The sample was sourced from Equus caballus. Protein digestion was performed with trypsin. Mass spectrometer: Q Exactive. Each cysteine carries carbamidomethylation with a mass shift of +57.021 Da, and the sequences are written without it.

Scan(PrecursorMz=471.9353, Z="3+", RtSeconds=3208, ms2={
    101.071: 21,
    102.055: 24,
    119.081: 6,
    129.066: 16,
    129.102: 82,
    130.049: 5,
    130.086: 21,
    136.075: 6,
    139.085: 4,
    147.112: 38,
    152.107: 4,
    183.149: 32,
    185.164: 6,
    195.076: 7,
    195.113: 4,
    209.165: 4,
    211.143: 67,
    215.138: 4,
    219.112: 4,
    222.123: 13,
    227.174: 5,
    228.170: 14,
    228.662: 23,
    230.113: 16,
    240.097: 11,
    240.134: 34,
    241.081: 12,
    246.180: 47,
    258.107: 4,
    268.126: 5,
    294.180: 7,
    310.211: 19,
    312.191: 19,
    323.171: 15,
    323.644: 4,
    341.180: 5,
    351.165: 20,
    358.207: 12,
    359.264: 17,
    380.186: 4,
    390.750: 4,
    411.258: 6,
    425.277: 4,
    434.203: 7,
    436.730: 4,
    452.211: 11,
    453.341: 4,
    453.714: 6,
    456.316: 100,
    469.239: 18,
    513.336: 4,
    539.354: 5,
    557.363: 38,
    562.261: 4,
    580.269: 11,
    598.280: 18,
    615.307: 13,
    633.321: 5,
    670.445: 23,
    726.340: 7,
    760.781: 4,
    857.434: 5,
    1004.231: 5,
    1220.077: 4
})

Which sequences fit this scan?
1. EKTQEQLTPLVK 99%

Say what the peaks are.
147.112 = y1 | 246.180 = y2 | 359.264 = y3 | 456.316 = y4 | 228.662 = y4++ | 557.363 = y5 | 670.445 = y6 | 857.434 = b7 | 129.102 = y1-H2O | 130.086 = y1-NH3 | 228.170 = y2-H2O | 539.354 = y5-H2O | 390.750 = y7-H2O++ | 240.134 = b2-H2O | 341.180 = b3-H2O | 469.239 = b4-H2O | 598.280 = b5-H2O | 726.340 = b6-H2O | 102.055 = a1 | 183.149 = int. PL-CO | 211.143 = int. PL | 215.138 = int. LT | 230.113 = int. TQ | 240.097 = int. QE-H2O | 258.107 = int. QE | 294.180 = int. LTP-H2O | 310.211 = int. PLV | 312.191 = int. LTP | 358.207 = int. KTQ | 411.258 = int. TPLV | 425.277 = int. LTPL | 101.071 = imm Q